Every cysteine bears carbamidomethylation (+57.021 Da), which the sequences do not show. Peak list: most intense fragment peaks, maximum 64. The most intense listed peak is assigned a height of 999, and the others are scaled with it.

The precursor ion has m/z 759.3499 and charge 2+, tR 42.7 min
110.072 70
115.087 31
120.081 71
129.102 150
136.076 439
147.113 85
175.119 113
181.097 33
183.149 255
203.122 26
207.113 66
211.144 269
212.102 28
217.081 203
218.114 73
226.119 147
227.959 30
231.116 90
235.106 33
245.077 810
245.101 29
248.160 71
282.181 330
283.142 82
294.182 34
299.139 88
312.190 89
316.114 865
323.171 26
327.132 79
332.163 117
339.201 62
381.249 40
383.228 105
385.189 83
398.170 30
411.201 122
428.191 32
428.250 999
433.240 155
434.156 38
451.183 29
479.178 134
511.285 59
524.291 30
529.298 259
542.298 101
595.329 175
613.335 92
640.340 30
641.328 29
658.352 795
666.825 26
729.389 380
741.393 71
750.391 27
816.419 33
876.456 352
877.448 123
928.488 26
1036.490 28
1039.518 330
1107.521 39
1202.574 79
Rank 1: DEAYYFAPQGQTK
Est. probability: 99%
Modified residues: none
Monoisotopic mass: 1516.6834 Da
Bond coverage: 9 of 12
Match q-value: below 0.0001
Protein match: SpoVR-like protein (MXAN_5828, Q1D058)
Measured neutral mass: 1516.685 Da
Explained peaks:
mz,ion
147.113,y1
248.160,y2
433.240,y4
658.352,y6
729.389,y7
876.456,y8
1039.518,y9
1202.574,y10
245.077,b2
316.114,b3
479.178,b4
129.102,y1-18
640.340,y6-18
641.328,y6-17
217.081,a2
451.183,a4
207.113,int. AY-28
226.119,int. PQ
235.106,int. AY
283.142,int. PQG
299.139,int. YY-28
327.132,int. YY
398.170,int. AYY
411.201,int. PQGQ
120.081,imm. F
136.076,imm. Y

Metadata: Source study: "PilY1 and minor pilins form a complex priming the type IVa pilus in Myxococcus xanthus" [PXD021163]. The sample was prepared from Myxococcus xanthus DK 1622. Experimental condition: strain: DK1622 derivative. The sample was digested using trypsin. Spectrometer: Q Exactive.